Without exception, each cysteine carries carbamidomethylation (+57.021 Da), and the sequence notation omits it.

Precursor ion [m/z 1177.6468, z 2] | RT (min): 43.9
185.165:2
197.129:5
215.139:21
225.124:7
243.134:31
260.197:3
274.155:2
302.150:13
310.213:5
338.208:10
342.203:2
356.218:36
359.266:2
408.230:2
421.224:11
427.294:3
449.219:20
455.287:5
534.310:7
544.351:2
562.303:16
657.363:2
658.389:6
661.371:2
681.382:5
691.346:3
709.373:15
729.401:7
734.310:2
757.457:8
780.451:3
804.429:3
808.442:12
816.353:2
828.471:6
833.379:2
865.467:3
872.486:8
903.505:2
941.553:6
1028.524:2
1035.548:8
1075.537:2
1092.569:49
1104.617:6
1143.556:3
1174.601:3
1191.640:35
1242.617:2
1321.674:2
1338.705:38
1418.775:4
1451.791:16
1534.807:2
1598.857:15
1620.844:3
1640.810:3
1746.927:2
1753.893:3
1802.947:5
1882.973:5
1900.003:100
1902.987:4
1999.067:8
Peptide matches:
#1 ELIVPGFFIFVGYDVNNAVLK	very strong
Mods: none
Molecular formula: C115H172N24O29
Bonds covered: 16 of 20
Source protein: Thioredoxin reductase (trxB, A0AAE7ANH4)
Location: 227-247
Stretches of unproven order: E1-L2, G6-F7, N17-A18, L20-K21
Fragment assignments: y17+ 1900.003; y10+ 1092.569; y12+ 1338.705; b3+ 356.218; y11+ 1191.640; b2+ 243.134; a2+ 215.139; int PGFF 449.219; int PGFFI 562.303; y13+ 1451.791; int PGFFIF 709.373; y14+ 1598.857; int PGF 302.150; b3-H2O+ 338.208; y7+ 757.457; y18+ 1999.067; y9+ 1035.548; y8+ 872.486; b2-H2O+ 225.124; y6+ 658.389; y20-NH3++ 1104.617; y17-NH3+ 1882.973; int IVP 310.213; b4+ 455.287; int VP 197.129; y16+ 1802.947; y2+ 260.197; a4+ 427.294; y11-NH3+ 1174.601; y10-NH3+ 1075.537; b8+ 903.505; y3+ 359.266; y12-NH3+ 1321.674; int FFI 408.230; y5+ 544.351

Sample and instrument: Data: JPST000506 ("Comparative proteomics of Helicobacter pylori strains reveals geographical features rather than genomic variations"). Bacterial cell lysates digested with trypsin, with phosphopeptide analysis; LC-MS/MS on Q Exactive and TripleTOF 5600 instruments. Sample conditions: organism: Helicobacter pylori. Proteolysis: trypsin.